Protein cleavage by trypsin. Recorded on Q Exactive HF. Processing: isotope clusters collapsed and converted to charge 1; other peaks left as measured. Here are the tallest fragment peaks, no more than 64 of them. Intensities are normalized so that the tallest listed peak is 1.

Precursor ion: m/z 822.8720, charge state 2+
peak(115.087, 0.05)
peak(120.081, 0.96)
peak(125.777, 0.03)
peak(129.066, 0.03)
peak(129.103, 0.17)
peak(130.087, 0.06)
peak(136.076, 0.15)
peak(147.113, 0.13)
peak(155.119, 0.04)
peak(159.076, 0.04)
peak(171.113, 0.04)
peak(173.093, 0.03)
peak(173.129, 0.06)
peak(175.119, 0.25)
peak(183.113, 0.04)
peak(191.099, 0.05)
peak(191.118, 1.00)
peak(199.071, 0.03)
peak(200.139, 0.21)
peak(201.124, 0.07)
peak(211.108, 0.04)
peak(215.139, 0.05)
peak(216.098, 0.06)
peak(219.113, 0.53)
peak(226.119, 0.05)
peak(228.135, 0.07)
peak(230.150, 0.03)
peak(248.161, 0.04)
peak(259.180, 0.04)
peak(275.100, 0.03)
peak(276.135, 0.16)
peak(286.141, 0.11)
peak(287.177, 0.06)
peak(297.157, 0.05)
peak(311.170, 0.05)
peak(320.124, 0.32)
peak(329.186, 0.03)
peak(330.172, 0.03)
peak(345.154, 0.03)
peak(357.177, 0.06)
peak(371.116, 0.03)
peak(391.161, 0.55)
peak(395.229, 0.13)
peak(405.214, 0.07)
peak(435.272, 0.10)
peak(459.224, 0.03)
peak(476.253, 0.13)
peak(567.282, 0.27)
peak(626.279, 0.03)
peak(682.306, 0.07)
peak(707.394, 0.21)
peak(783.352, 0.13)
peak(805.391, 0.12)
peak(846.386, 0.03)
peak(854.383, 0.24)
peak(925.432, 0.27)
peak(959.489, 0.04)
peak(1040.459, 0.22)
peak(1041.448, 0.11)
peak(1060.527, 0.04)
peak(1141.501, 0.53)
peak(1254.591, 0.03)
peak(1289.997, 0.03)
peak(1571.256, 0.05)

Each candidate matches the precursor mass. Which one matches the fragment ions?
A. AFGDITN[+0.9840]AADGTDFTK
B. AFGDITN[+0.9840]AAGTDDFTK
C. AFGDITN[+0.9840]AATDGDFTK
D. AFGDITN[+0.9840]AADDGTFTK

Result: C, AFGDITN[+0.9840]AATDGDFTK. Matches (b and y ions) = 12 for A, 12 for B, 14 for C and 12 for D.

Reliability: 99%
Assignments: 120.081 = F immonium | 129.103 = y1-H2O | 130.087 = y1-NH3 | 147.113 = y1 | 173.093 = int(AT) | 191.118 = a2 | 215.139 = int(IT) | 219.113 = b2 | 230.150 = y2-H2O | 248.161 = y2 | 276.135 = b3 | 286.141 = int(GDI) | 320.124 = int(FGD) | 391.161 = b4 | 395.229 = y3 | 567.282 = y5 | 682.306 = y6 | 783.352 = y7 | 854.383 = y8 | 925.432 = y9 | 1040.459 = y10 | 1141.501 = y11 | 1254.591 = y12